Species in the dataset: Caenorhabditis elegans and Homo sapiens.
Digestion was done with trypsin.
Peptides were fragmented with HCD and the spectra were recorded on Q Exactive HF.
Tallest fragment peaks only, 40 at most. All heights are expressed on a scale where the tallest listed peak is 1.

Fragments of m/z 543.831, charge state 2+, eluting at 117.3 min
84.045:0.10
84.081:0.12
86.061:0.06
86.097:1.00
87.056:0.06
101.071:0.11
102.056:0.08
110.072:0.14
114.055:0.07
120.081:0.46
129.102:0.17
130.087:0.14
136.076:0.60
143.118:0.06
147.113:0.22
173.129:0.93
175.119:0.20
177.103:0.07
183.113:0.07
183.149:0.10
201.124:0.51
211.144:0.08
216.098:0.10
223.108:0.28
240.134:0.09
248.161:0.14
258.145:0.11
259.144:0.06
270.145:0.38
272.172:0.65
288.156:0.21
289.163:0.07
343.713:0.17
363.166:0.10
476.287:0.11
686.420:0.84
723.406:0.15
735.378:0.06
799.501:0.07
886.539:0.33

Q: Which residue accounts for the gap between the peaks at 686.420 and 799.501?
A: Gap: 113.081 | Match: leucine or isoleucine (L/I) | Residue mass: 113.084

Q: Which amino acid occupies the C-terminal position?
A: It is arginine (R).

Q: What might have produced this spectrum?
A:
1. SLSLPLTVTR, near certain

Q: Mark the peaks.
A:
175.12 → y1 +R
476.29 → y4 +TVT
686.42 → y6 +PL
343.71 → y6++
799.50 → y7 +L
886.54 → y8 +S
201.12 → b2 +SL
288.16 → b3 +S
259.14 → y2-NH3
183.11 → b2-H2O
270.15 → b3-H2O
173.13 → a2
183.15 → int(LP-CO)
211.14 → int(LP)
86.10 → immonium L/I